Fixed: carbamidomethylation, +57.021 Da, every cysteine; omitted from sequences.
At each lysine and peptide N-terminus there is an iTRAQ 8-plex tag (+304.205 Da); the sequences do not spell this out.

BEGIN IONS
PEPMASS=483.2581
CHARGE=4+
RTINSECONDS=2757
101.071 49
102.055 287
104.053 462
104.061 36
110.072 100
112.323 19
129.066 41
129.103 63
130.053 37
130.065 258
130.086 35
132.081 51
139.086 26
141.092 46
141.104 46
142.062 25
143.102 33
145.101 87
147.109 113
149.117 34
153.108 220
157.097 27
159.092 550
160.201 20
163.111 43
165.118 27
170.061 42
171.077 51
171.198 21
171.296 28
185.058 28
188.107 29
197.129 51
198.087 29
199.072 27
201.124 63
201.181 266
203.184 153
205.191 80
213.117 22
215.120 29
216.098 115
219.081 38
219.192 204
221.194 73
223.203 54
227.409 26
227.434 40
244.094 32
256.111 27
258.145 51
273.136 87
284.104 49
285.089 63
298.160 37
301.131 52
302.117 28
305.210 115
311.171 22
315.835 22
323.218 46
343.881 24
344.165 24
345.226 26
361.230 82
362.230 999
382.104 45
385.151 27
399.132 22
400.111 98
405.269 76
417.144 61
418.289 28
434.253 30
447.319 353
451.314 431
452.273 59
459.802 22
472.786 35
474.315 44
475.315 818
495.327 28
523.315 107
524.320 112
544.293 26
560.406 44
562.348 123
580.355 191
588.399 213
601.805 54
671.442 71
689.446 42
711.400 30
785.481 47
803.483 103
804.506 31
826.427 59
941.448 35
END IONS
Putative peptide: GIITNWDDMEK [high, 99%]
Mods: only the fixed ones; Monoisotopic mass: 1929.0127 Da; Precursor mass error: -4.9 ppm; Precursor neutral mass: 1929.003 Da
Assigned peaks:
ion	m/z
imm E	102.055
imm M	104.053
imm W	159.092
TN-H2O internal	198.087
TN internal	216.098
whole tag	305.210
b(1)	362.230
a(2)	447.319
y(1)	451.314
b(2)	475.315
a(3)	560.406
y(2)-H2O	562.348
y(2)	580.355
b(3)	588.399
b(4)-H2O	671.442
b(4)	689.446
y(3)	711.400
b(5)-H2O	785.481
b(5)	803.483
y(4)	826.427
y(5)	941.448

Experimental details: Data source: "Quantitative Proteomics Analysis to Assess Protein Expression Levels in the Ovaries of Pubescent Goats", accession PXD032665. Sample origin: Capra hircus. Sample details: strain: Anhui white goat; material: ovary; itraq mix: prepubertal and pubertal ovaries. The protease here was trypsin. The mass spectrometer was Q Exactive HF.